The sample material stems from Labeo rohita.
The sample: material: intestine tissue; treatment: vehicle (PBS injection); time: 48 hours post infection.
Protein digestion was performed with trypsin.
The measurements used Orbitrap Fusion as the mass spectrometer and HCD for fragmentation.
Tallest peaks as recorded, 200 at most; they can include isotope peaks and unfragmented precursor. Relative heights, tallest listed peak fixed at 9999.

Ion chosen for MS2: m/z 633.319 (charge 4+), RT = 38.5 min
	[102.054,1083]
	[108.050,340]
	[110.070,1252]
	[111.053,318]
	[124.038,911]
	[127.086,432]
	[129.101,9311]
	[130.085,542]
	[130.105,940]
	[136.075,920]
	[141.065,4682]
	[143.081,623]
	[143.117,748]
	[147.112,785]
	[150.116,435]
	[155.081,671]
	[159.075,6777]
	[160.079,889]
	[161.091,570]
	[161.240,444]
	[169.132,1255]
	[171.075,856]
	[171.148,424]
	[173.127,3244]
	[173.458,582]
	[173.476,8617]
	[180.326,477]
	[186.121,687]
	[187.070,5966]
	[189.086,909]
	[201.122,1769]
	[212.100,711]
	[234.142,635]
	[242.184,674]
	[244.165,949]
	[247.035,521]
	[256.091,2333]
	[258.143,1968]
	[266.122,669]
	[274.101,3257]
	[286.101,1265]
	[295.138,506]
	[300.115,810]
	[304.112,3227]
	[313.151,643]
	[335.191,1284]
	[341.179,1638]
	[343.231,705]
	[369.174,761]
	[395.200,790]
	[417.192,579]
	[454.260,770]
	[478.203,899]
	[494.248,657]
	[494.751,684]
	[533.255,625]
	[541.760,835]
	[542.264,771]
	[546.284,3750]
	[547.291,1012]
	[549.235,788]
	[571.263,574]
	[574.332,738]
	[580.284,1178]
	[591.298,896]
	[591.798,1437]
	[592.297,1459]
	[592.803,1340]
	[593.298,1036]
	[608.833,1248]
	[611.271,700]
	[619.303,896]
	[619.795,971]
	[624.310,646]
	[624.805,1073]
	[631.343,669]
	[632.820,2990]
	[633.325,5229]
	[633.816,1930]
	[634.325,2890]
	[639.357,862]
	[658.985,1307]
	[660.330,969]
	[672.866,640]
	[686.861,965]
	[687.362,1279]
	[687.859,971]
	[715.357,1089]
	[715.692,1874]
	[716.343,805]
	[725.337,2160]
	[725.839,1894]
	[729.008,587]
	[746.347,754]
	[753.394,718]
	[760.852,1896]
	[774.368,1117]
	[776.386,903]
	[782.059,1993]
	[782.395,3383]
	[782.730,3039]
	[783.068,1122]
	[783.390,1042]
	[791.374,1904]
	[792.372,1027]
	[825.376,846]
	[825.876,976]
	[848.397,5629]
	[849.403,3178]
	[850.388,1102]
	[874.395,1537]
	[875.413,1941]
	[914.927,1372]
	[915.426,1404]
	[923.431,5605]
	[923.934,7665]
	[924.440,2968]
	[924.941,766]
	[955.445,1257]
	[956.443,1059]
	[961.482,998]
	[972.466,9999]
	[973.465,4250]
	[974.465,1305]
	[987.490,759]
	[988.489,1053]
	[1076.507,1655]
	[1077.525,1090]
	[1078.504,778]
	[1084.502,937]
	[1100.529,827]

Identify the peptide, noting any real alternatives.
GESLGIKPVEAPDHQPTNNPNTSK [high, 99%]

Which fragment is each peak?
  972.466 y9
  129.101 y1-H2O
  923.934 y17^2+ M+1
  159.075 a2
  187.070 b2
  923.431 y17^2+
  973.465 y9 M+1
  546.284 y5
  782.395 y22^3+ M+1
  274.101 b3
  782.730 y22^3+ M+2
  924.440 y17^2+ M+2
  256.091 b3-H2O
  725.337 y13^2+
  782.059 y22^3+
  258.143 internal SLG
  875.413 y8
  760.852 y14^2+
  725.839 y13^2+ M+1
  715.692 y20^3+ M+1
  915.426 y17-NH3^2+ M+1
  914.927 y17-NH3^2+
  974.465 y9 M+2
  335.191 y3
  955.445 y9-NH3
  110.070 H immonium
  783.068 y22^3+ M+3
  774.368 y7
  715.357 y20^3+
  102.054 E immonium
  956.443 y9-NH3 M+1
  547.291 y5 M+1
  825.876 y15^2+ M+1
  660.330 y6
  130.105 y1-H2O M+1
  478.203 internal PDHQ
  619.303 y11^2+
  160.079 a2 M+1
  825.376 y15^2+
  541.760 y10-H2O^2+
  1100.529 y10
  147.112 y1
  542.264 y10-H2O^2+ M+1
  454.260 internal KPVE
  924.941 y17^2+ M+3
  369.174 b4-H2O
  987.490 y18^2+
  624.310 b18^3+
  313.151 internal PTN
  234.142 y2
  130.085 y1-NH3
  295.138 internal PTN-H2O

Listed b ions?
b2, b3 and b18.

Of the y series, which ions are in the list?
y1, y2, y3, y5, y6, y7, y8, y9, y10, y11, y13, y14, y15, y17, y18, y20 and y22.

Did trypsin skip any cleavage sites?
No missed cleavages.

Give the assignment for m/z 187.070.
The ion at m/z 187.070 is b2, corresponding to the first 2 residues (GE), charge 1+.